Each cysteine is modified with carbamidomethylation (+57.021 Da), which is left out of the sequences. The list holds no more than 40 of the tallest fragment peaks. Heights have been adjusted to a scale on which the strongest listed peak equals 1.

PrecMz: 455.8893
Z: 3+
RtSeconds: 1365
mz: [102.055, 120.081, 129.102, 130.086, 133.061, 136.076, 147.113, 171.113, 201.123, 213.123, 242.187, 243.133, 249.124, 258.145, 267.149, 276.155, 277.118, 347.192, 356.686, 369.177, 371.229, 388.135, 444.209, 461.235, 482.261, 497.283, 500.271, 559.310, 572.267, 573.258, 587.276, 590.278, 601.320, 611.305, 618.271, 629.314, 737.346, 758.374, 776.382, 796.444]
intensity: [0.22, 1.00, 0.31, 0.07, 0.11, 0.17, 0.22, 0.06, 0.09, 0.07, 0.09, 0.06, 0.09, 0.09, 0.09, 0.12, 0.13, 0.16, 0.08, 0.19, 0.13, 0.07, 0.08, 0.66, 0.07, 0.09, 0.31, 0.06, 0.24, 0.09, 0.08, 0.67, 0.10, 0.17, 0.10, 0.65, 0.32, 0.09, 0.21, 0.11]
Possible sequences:
1. KIEEEFENAEK (confidence 99%)
Molecular formula: C59H92N14O23 | Error: +0.1 ppm | Bonds covered: 9 of 10
Ions assigned: 147.113 [y1] | 276.155 [y2] | 347.192 [y3] | 461.235 [y4] | 590.278 [y5] | 737.346 [y6] | 369.177 [y6^2] | 242.187 [b2] | 371.229 [b3] | 500.271 [b4] | 629.314 [b5] | 776.382 [b6] | 129.102 [y1-H2O] | 130.086 [y1-NH3] | 258.145 [y2-H2O] | 444.209 [y4-NH3] | 572.267 [y5-H2O] | 482.261 [b4-H2O] | 611.305 [b5-H2O] | 758.374 [b6-H2O] | 601.320 [a5] | 243.133 [internal IE] | 249.124 [internal EF-CO] | 277.118 [internal EF] | 388.135 [internal EEE] | 102.055 [immonium E] | 120.081 [immonium F]

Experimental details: Recorded for this sample: run type: standard. For these spectra the fragmentation method was HCD. These are synthetic peptides, not a digest.